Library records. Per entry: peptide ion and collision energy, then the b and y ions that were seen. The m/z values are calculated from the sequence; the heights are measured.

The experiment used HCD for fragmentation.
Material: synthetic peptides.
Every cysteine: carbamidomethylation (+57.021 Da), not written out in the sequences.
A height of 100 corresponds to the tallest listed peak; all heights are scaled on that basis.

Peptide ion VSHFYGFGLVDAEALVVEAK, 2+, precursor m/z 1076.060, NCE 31
147.113: 13 "y1"
218.150: 26 "y2"
324.167: 100 "b3"
347.193: 18 "y3"
446.261: 38 "y4"
471.235: 55 "b4"
545.329: 20 "y5"
611.798: 15 "b11++"
634.298: 25 "b5"
647.317: 6 "b12++"
658.413: 11 "y6"
691.320: 21 "b6"
711.838: 10 "b13++"
729.451: 12 "y7"
747.357: 9 "b14++"
803.899: 5 "b15++"
838.388: 15 "b7"
858.493: 6 "y8"
895.410: 13 "b8"
929.530: 18 "y9"
983.009: 8 "y18++"
1008.494: 20 "b9"
1044.557: 20 "y10"
1107.562: 16 "b10"
1143.626: 16 "y11"
1222.589: 9 "b11"
1256.710: 10 "y12"
1313.731: 27 "y13"
1422.669: 5 "b13"
1460.800: 10 "y14"
1493.706: 16 "b14"
1517.821: 23 "y15"
1606.790: 10 "b15"
1680.884: 20 "y16"
1705.858: 8 "b16"
1827.953: 7 "y17"

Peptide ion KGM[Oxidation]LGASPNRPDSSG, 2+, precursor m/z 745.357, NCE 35
186.124: 12 "b2"
333.159: 15 "b3"
446.243: 20 "b4"
462.183: 30 "y5"
503.265: 6 "b5"
514.769: 11 "b10++"
574.302: 15 "b6"
618.284: 9 "y6"
620.809: 82 "b12++"
661.334: 14 "b7"
664.325: 14 "b13++"
707.841: 7 "b14++"
732.327: 10 "y7"
829.380: 87 "y8"
916.412: 77 "y9"
987.449: 29 "y10"
1028.531: 7 "b10"
1044.470: 100 "y11"
1157.555: 34 "y12"
1361.611: 14 "y14"

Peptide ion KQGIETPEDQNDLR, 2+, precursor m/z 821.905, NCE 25
175.119: 9 "y1"
257.161: 13 "b2"
288.203: 100 "y2"
314.182: 3 "b3"
403.230: 2 "y3"
427.266: 19 "b4"
493.731: 5 "y8++"
517.273: 4 "y4"
544.254: 3 "y9++"
556.309: 25 "b5"
645.331: 47 "y5"
657.357: 45 "b6"
757.858: 49 "y13++"
760.358: 12 "y6"
883.452: 8 "b8"
889.401: 3 "y7"
986.454: 88 "y8"
998.479: 31 "b9"
1087.501: 41 "y9"
1126.537: 2 "b10"
1216.544: 32 "y10"
1329.628: 4 "y11"
1355.607: 28 "b12"
1386.650: 32 "y12"

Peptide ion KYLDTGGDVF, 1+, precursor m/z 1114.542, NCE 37
265.155: 14 "y2"
292.166: 50 "b2"
405.250: 100 "b3"
520.277: 67 "b4"
621.324: 10 "b5"
735.367: 13 "b7"
850.394: 49 "b8"

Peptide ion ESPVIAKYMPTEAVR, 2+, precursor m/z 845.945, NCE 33
175.119: 11 "y1"
217.082: 4 "b2"
274.187: 1 "y2"
314.135: 8 "b3"
345.224: 9 "y3"
413.203: 30 "b4"
474.267: 4 "y4"
526.287: 13 "b5"
547.787: 5 "y9++"
575.315: 1 "y5"
583.305: 5 "y10++"
597.324: 8 "b6"
639.847: 7 "y11++"
672.367: 46 "y6"
689.382: 1 "y12++"
737.908: 27 "y13++"
781.424: 5 "y14++"
803.408: 47 "y7"
888.483: 6 "b8"
966.471: 100 "y8"
1019.523: 4 "b9"
1094.566: 63 "y9"
1165.603: 95 "y10"
1278.688: 37 "y11"
1377.756: 7 "y12"
1474.809: 3 "y13"

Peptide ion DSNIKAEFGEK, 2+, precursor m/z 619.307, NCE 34
147.113: 78 "y1"
203.066: 28 "b2"
276.155: 16 "y2"
315.166: 7 "b6++"
317.109: 72 "b3"
333.177: 36 "y3"
404.714: 17 "y7++"
430.193: 19 "b4"
461.256: 11 "y8++"
480.245: 55 "y4"
518.277: 21 "y9++"
558.288: 4 "b5"
561.793: 35 "y10++"
609.288: 22 "y5"
629.325: 11 "b6"
680.325: 90 "y6"
758.368: 12 "b7"
808.420: 100 "y7"
905.436: 3 "b8"
921.504: 22 "y8"
962.458: 4 "b9"
1035.547: 7 "y9"
1091.500: 3 "b10"

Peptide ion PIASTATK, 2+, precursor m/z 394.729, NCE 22
147.113: 5 "y1"
211.144: 29 "b2"
248.160: 3 "y2"
282.181: 4 "b3"
420.245: 1 "y4"
470.261: 1 "b5"
507.277: 7 "y5"
541.298: 1 "b6"
578.314: 100 "y6"
642.346: 1 "b7"
691.398: 25 "y7"

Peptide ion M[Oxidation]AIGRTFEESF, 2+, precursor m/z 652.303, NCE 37
166.086: 100 "y1"
219.080: 33 "b2"
253.118: 49 "y2"
273.147: 1 "b5++"
323.671: 1 "b6++"
332.164: 23 "b3"
382.161: 1 "y3"
389.185: 1 "b4"
397.205: 1 "b7++"
461.726: 3 "b8++"
526.247: 1 "b9++"
545.286: 4 "b5"
646.334: 4 "b6"
658.272: 1 "y5"
793.403: 7 "b7"
915.421: 5 "y7"
922.445: 16 "b8"
972.442: 38 "y8"
1051.488: 11 "b9"
1085.526: 25 "y9"
1138.520: 5 "b10"
1156.563: 8 "y10"